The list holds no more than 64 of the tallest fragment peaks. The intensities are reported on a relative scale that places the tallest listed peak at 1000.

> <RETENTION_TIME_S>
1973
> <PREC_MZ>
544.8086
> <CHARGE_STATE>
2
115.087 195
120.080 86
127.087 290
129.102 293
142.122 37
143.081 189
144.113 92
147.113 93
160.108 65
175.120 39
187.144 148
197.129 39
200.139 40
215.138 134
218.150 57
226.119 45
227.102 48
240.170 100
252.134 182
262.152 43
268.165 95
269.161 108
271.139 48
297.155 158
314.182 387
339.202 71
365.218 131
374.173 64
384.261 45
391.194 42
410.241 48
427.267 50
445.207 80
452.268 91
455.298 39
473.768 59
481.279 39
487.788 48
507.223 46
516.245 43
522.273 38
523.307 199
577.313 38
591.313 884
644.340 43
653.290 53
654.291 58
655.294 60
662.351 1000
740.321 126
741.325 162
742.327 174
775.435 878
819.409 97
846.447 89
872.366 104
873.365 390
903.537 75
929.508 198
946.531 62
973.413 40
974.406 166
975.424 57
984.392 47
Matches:
  AAK(carb)LAPEFAK	0.90
Formula: C50H81N13O14 | Monoisotopic mass: 1087.6026 Da | Intensity explained: 57% | Backbone bonds with an ion: 7 of 9 | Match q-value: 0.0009 | Protein: Peroxiredoxin-6 (PRDX6, P30041) | Position in protein: 54-63 | Residues whose order the peaks leave open: P6-E7
Fragment ions: 115.087 is a2, 120.080 is immonium F, 129.102 is y1-H2O, 143.081 is b2, 147.113 is y1, 200.139 is y2-H2O, 218.150 is y2, 227.102 is int(PE), 297.155 is b3-NH3, 314.182 is b3, 365.218 is y3, 374.173 is int(PEF), 410.241 is b4-NH3, 427.267 is b4, 445.207 is int(APEF), 473.768 is y8 2+, 481.279 is b5-NH3, 591.313 is y5, 644.340 is y6-H2O, 662.351 is y6, 775.435 is y7, 929.508 is y8-NH3, 946.531 is y8

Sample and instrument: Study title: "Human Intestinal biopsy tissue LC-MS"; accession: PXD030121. organism=Homo sapiens. Biopsy ground in liquid nitrogen, TCA/acetone precipitation, urea solubilisation, reduction/alkylation, trypsin digestion; EASY-nLC 1200 nanoflow LC, Orbitrap Exploris 480, label-free. Sample details: material: colon biopsy tissue; clinical group: severe ulcerative colitis; treatment: none (no infliximab history). Proteolysis: trypsin. Acquisition: HCD on Orbitrap Exploris 480.